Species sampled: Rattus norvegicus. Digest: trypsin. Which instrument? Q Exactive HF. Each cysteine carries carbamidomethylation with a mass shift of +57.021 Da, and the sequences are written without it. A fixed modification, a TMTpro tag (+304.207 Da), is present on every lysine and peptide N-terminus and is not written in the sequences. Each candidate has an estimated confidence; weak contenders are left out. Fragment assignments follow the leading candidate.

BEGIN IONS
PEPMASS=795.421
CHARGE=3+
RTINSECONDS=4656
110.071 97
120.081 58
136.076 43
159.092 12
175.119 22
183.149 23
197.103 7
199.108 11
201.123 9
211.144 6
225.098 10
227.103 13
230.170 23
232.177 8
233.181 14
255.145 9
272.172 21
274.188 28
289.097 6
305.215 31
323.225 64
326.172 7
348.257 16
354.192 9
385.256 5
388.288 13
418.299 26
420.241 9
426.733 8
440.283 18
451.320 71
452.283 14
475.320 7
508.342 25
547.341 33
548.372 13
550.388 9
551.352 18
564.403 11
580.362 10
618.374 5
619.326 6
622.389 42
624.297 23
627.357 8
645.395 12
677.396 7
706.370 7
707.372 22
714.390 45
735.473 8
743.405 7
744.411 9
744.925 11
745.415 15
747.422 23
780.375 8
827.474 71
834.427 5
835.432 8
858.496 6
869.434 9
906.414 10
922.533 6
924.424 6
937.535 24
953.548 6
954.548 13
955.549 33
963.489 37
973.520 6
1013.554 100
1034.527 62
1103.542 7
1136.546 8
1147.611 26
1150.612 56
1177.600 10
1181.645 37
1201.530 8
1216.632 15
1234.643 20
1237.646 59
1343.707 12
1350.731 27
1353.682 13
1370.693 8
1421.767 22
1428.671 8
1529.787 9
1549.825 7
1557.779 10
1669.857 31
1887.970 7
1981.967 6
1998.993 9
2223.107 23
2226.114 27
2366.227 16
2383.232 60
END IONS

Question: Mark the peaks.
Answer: H immonium at 110.071 | W immonium at 159.092 | y1 at 175.119 | internal IP-CO at 183.149 | internal SH-CO at 197.103 | internal LS at 201.123 | internal IP at 211.144 | internal SH at 225.098 | y2-NH3 at 255.145 | y2 at 272.172 | internal CQ at 289.097 | whole tag at 305.215 | y3 at 385.256 | b1 at 418.299 | b2 at 547.341 | y10 2+ at 619.326 | y5 at 627.357 | b3 at 707.372 | y6 at 714.390 | y7 at 827.474 | b4 at 835.432 | b5 at 963.489 | y8 at 1013.554 | b6 at 1034.527 | b7 at 1147.611 | y9 at 1150.612 | b8-H2O at 1216.632 | b8 at 1234.643 | y10 at 1237.646 | y11 at 1350.731 | b9-H2O at 1353.682 | y12 at 1421.767 | a10 at 1529.787 | y13 at 1549.825 | b10 at 1557.779

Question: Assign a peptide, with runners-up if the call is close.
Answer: LECQQALSHWLSNQIPR - near certain, 99%

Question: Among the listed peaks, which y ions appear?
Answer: y1, y2, y3, y5, y6, y7, y8, y9, y10, y11, y12 and y13.